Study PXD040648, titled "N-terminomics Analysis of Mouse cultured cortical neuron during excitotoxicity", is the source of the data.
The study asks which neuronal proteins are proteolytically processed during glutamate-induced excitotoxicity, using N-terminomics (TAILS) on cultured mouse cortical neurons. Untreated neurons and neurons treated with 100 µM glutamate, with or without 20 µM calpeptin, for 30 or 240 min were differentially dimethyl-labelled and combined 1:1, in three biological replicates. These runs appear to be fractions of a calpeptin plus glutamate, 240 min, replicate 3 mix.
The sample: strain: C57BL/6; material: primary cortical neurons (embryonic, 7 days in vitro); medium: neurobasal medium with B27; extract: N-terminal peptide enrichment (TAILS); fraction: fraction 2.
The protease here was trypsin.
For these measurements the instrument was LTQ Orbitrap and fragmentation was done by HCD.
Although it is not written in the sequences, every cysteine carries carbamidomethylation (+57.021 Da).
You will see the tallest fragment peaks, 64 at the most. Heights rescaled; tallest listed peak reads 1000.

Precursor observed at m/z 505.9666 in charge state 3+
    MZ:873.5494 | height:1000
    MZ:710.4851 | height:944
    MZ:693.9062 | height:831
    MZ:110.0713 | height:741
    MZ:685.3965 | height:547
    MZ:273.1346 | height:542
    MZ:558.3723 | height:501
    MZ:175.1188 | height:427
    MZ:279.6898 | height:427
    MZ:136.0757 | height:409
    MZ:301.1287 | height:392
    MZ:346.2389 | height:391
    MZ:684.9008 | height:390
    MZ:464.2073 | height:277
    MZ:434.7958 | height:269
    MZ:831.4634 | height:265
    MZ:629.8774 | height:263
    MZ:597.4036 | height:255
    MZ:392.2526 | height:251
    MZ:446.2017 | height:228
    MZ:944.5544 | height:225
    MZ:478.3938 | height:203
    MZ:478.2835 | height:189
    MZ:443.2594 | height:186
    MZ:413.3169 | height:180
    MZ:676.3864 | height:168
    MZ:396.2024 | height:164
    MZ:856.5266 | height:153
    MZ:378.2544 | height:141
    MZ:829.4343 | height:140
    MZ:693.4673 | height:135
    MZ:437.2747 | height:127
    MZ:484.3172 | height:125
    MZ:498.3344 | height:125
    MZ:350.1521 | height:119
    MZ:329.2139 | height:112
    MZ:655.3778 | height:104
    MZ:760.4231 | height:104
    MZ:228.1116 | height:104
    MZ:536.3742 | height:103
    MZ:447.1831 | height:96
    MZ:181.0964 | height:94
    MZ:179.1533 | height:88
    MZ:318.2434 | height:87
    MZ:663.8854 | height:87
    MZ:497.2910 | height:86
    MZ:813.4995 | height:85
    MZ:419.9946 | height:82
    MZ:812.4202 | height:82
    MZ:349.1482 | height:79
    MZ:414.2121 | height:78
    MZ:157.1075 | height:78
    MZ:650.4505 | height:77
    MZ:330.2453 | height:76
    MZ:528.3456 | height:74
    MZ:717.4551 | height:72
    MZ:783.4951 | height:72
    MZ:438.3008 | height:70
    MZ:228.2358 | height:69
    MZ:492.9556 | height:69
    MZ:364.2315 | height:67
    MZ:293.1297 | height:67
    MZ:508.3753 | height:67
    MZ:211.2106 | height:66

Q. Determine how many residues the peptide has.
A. It contains 14 residues.

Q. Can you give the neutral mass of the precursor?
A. 1514.878 Da, calculated as (m/z − 1.00728) × 3.

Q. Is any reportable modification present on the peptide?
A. Yes - dimethylation on the N-terminus, dimethylation on K5 and dimethylation on K12.

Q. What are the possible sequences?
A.
  (me2)-TQGTK(me2)IASDGLK(me2)GR	probable

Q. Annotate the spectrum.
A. 175.1188 [y1], 558.3723 [y5], 279.6898 [y5 2+], 831.4634 [y8], 944.5544 [y9], 629.8774 [y12 2+], 693.9062 [y13 2+], 157.1075 [y1-H2O], 684.9008 [y13-H2O 2+], 685.3965 [y13-NH3 2+], 443.2594 [QGTK(me2) internal]

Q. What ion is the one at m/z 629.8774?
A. That peak, m/z 629.8774, is y12 2+: the last 12 residues (GTKIASDGLKGR), charge 2+.

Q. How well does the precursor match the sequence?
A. m/z (calc) = 505.9666; error = 0.0 ppm.

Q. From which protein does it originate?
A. Small ribosomal subunit protein eS1 (Rps3a, P97351), residues 52 to 65; the same sequence is also encoded elsewhere (other genes: 1).